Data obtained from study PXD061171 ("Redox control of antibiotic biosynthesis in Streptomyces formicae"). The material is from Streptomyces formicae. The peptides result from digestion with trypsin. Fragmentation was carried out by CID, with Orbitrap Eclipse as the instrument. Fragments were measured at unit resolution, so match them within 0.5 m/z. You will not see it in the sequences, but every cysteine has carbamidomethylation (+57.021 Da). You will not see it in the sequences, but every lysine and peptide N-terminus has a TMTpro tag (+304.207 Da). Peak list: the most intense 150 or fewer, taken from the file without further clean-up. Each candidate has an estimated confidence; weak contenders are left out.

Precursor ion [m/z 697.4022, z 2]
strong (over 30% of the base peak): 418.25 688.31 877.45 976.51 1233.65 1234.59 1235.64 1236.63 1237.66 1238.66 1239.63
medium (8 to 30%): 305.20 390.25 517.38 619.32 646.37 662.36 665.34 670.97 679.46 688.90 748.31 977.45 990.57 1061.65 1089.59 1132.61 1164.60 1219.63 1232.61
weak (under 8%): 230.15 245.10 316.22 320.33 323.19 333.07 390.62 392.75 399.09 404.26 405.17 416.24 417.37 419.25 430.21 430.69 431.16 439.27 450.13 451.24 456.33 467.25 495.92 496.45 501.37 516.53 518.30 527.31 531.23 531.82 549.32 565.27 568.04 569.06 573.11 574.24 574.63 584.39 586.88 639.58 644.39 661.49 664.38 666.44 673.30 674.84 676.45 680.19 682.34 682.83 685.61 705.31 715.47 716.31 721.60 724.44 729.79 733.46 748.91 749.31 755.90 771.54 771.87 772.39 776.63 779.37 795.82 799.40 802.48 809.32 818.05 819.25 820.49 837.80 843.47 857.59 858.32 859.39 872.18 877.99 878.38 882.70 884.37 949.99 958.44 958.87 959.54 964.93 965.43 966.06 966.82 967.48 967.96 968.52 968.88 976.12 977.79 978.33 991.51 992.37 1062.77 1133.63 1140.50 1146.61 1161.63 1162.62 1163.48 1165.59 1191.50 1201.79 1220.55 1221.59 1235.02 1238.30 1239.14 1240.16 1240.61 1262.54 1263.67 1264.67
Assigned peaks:
404.26 → y4
574.24 → y6 +GL
748.31 → y8 +SS
877.45 → y9 +E
976.51 → y10 +V
418.25 → b1 +I
646.37 → b3 +VE
733.46 → b4 +S
820.49 → b5 +S
990.57 → b7 +GL
1061.65 → b8 +A
1132.61 → b9 +A
1219.63 → b10 +S
245.10 → y2-NH3
644.39 → y7-NH3
959.54 → y10-NH3
715.47 → b4-H2O
802.48 → b5-H2O
390.25 → a1
517.38 → b2 or y5
688.31 → prec-H2O++
419.25 → b1 iso1
716.31 → b4-H2O iso1
977.45 → y10 iso1
991.51 → b7 iso1
1062.77 → b8 iso1
1133.63 → b9 iso1
1220.55 → b10 iso1
Sequences that fit: {"IVESSGLAASR": "99%"}
Mods: only the fixed ones; Molecular formula: C53[13C]7H105N15[15N]2O20; Calculated mass: 1392.7897 Da; Error: +0.1 ppm; Explained intensity: 35%; Backbone bonds with an ion: 9 of 10; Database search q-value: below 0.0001; Protein match: Integral membrane protein (KY5_3601c, A0A291QAA5); Residues: 39-49; Organism: Streptomyces formicae; Observed mass: 1392.790 Da; Order not fixed by the main ion series: G6-L7